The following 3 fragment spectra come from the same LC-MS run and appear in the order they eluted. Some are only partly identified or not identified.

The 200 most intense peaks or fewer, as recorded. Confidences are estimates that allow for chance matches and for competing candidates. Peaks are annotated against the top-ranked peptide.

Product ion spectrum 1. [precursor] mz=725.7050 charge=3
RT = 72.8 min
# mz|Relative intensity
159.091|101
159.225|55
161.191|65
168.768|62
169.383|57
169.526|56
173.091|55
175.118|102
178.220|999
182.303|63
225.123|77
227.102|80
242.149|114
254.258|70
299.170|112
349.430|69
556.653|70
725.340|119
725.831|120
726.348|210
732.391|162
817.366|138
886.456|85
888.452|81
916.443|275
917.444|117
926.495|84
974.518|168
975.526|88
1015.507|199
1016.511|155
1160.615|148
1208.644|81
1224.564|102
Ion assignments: y1+ +R at 175.118, y6+ at 732.391, y7+ +K(+114.04) at 974.518, y8+ +W at 1160.615, b7+ at 817.366, b8+ +V at 916.443, b9+ +V at 1015.507, y14-NH3++ at 886.456, imm(W) at 159.091, b8+ isotope at 917.444, y7+ isotope at 975.526, b9+ isotope at 1016.511
Peptide: RTEDDSLVVWK(+114.04)EVDLTR - very likely
Modified residues: a diglycine remnant of ubiquitin on K11; Elemental formula: C93H151N27O33; Precursor mass error: -1.6 ppm; Share of listed intensity explained: 38%; Bonds covered: 6 of 16

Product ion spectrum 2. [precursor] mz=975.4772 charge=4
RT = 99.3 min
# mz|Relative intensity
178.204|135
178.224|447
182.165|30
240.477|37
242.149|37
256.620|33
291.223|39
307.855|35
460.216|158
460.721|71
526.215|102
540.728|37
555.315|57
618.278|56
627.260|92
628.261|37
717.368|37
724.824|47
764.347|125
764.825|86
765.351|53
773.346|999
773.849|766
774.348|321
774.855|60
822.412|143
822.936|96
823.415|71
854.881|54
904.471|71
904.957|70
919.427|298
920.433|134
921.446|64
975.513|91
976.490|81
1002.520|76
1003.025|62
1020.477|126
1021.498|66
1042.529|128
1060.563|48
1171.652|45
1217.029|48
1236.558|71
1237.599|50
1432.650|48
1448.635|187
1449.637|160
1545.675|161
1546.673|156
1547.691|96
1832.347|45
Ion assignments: y5+ at 618.278, y8+ +PGF at 919.427, y8++ at 460.216, y9+ +T at 1020.477, y11+ +TD at 1236.558, y13+ +PD at 1448.635, y13++ at 724.824, y14+ +P at 1545.675, y14++ at 773.346, y15++ +Y at 854.881, b3+ +GLA at 242.149, b6+ +EAL at 555.315, b10+ at 1042.529, b19++ at 1060.563, y14-H2O++ at 764.347, y14-NH3++ at 764.825, b18-NH3++ at 1002.520, internal PPDTD at 526.215, internal PPDTDT at 627.260, y8++ isotope at 460.721, internal PPDTDT isotope at 628.261, y14++ isotope at 773.849, y14++ 2nd isotope at 774.348, y14++ 3rd isotope at 774.855, y8+ isotope at 920.433, b18-NH3++ isotope at 1003.025, y13+ isotope at 1449.637, y14+ isotope at 1546.673
Peptide: GLAEALQMEVKPYNVYITVAYPPDTDTPGFAEENR - very likely
Modified residues: none; Elemental formula: C175H264N42O57S; Precursor mass error: +0.7 ppm; Share of listed intensity explained: 70%; Bonds covered: 11 of 34

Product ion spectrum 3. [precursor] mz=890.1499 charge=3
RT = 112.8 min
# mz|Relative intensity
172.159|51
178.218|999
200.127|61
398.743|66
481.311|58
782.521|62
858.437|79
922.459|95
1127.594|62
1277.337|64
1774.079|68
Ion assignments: y16++ at 858.437, y17++ +Q at 922.459, y21++ at 1127.594
Peptide: VLTTALLLQAGSALANYIHFSSYSK - toss-up

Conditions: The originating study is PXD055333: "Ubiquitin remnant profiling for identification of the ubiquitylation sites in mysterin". Source species: Homo sapiens. Recorded for this sample: strain: HEK293T; material: cells; genotype: mysterin RING finger and ATPase mutant (H4014N/K2426A/K2775A) overexpression; extract: K-ε-GG ubiquitin remnant peptide enrichment. Digest: trypsin. Which instrument and fragmentation? Orbitrap Fusion Lumos and HCD.